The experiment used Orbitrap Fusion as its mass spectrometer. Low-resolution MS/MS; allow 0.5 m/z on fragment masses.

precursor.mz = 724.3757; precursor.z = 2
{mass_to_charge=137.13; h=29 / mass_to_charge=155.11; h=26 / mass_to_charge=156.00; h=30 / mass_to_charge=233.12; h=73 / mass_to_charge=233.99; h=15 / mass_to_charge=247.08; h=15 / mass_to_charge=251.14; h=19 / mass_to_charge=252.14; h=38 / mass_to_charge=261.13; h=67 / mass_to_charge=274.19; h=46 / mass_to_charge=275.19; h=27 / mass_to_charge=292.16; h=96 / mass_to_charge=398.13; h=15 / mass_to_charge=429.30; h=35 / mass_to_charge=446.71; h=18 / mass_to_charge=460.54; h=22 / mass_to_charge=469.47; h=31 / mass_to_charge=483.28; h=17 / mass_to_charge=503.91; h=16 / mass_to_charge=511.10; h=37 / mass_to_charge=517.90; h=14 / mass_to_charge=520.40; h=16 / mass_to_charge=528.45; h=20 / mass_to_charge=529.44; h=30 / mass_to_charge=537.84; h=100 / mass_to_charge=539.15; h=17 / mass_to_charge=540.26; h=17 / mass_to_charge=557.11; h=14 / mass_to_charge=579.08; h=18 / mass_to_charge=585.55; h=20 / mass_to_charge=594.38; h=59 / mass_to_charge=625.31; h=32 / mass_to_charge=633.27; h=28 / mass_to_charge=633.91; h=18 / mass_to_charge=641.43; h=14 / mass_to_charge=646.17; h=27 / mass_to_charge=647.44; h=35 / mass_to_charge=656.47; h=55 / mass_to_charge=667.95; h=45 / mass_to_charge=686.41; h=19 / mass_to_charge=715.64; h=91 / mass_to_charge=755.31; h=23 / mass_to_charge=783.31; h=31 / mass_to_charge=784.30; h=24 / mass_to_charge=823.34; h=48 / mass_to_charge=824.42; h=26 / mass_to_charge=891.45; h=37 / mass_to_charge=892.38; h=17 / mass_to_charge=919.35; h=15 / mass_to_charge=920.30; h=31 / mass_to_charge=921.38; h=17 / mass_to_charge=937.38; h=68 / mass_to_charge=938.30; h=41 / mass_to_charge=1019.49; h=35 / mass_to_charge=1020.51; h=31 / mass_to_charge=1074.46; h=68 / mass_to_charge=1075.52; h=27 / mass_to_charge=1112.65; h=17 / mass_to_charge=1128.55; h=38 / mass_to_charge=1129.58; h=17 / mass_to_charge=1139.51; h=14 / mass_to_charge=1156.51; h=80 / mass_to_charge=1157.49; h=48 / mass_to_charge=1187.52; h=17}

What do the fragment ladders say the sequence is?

The neutral mass calculated from the precursor m/z 724.3757 and charge 2+ is 1446.737 Da.

From the C-terminus, the y series, with water plus one proton (19.018) as its origin:
y 155.11: +136.09 = an unresolved gap
y 292.16: +137.05 = H
y 429.30: +137.14 = H
y 686.41: +257.11 = a gap consistent with A + W, or C(+57.02) + P, or E + K/Q, or R + T
y 823.34: +136.93 = H
y 937.38: +114.04 = N
y 1074.46: +137.08 = H
y 1187.52: +113.06 = L/I
Subtract the last y ion from the whole peptide (MH+): 260.22 = a gap consistent with E + M, or F + L/I, or L/I + M(+15.99), or P + Y

From the N-terminus, the b series, with one proton (1.007) as its origin:
b2 261.13: +260.12 = a gap consistent with E + M, or F + L/I, or L/I + M(+15.99), or P + Y
b 625.31: +364.18 = an unresolved gap
b 891.45: +266.14 = a gap consistent with E + H
b 1019.49: +128.04 = K/Q
b 1156.51: +137.02 = H
MH+ minus water minus the last b ion: 273.22 = a gap consistent with C(+57.02) + L/I, or S + W

b 891.45 plus y 686.41 differs from the neutral mass plus two protons by 129.11 = E

So far the sequence reads [260.12 Da]LHNHE(K/Q)HH[136.09 Da], with masses in place of the unread parts. I and L are not distinguished.

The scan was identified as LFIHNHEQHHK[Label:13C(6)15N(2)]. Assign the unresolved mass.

LF weighs 260.152, for the gap of 260.12.
K[Label:13C(6)15N(2)] weighs 136.109, for the gap of 136.09.
Calculated mass 1446.736 Da; observed 1446.737 Da.

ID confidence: 0.99
Assignments:
537.84 y8²⁺
292.16 y2
715.64 prec-H2O²⁺
1156.51 b9
233.12 a2
937.38 y7
1074.46 y8
261.13 b2
594.38 y9²⁺
1157.49 b9 13C
823.34 y6
274.19 y2-H2O
667.95 y10²⁺
938.30 y7 13C
891.45 b7
1019.49 b8
647.44 b10²⁺
429.30 y3
625.31 b5
469.47 y7²⁺
137.13 y1-H2O
1075.52 y8 13C
155.11 y1
824.42 y6 13C
686.41 y5
540.26 y4-NH3
1187.52 y9
483.28 a4
892.38 b7 13C
1139.51 b9-NH3